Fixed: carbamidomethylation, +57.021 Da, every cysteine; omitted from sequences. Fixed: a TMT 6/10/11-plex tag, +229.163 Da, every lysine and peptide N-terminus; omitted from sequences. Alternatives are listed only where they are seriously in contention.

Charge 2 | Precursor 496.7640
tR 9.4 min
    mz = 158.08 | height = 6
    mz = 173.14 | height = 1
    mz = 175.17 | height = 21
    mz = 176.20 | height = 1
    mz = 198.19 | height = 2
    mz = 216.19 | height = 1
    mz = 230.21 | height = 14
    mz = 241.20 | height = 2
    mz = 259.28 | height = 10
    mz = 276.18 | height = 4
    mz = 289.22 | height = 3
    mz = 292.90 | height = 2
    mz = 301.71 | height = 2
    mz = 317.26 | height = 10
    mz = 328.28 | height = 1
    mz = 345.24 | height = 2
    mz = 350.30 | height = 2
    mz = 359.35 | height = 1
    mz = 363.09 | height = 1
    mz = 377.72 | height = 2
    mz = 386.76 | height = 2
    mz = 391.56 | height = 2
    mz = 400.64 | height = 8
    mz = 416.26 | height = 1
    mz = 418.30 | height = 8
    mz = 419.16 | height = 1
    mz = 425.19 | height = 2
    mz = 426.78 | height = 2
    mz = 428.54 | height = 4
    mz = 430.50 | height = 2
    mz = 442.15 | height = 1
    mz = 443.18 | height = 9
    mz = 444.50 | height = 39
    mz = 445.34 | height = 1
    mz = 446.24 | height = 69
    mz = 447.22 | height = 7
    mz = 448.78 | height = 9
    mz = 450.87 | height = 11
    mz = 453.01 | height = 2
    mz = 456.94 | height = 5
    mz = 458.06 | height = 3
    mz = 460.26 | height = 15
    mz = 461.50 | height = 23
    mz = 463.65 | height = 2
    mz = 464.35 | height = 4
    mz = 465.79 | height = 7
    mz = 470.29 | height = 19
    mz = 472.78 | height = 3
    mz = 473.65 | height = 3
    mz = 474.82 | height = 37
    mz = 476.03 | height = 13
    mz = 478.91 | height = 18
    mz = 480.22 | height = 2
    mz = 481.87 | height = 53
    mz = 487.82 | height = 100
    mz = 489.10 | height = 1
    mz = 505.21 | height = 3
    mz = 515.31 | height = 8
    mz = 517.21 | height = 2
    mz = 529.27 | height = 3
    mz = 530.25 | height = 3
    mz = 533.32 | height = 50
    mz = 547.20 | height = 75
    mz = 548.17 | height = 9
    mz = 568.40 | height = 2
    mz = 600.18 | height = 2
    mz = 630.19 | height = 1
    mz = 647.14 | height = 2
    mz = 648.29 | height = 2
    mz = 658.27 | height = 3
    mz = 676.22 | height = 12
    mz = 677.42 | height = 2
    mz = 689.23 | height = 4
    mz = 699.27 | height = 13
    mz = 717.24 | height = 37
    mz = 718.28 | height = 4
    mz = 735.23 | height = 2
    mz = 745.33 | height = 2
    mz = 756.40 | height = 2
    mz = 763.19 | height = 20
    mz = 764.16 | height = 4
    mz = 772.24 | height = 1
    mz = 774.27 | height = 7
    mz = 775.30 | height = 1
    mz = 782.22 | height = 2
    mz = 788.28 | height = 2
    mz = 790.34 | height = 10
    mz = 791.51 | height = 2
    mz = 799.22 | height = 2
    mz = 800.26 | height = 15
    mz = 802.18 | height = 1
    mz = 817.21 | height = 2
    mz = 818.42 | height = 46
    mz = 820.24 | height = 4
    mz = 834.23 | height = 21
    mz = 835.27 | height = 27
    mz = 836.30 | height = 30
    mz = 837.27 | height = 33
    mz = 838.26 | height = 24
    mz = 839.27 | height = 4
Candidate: SESPSTR
Match probability: 99%
Not ruled out: none
Monoisotopic mass: 991.5137 Da | Precursor error: -0.3 ppm | Matched intensity: 48% | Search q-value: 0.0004 | Observed mass: 991.513 Da | Stretches of unproven order: P4-S5
Fragment annotation:
m/z 158.08: y1-NH3
m/z 175.17: y1
m/z 276.18: y2
m/z 289.22: a1
m/z 317.26: b1
m/z 418.30: a2
m/z 443.18: y4-NH3
m/z 446.24: b2
m/z 447.22: b2 M+1
m/z 460.26: y4
m/z 487.82: parent-H2O²⁺
m/z 505.21: a3
m/z 515.31: b3-H2O
m/z 529.27: y5-H2O
m/z 533.32: b3
m/z 547.20: y5
m/z 548.17: y5 M+1
m/z 658.27: y6-H2O
m/z 676.22: y6
m/z 699.27: b5-H2O
m/z 717.24: b5
m/z 718.28: b5 M+1
m/z 818.42: b6

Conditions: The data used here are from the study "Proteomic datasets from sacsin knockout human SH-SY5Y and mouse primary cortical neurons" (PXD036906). Sample origin: Mus musculus. The digestion used trypsin. Fragmented using CID. Fragments were measured at unit resolution, so match them within 0.5 m/z.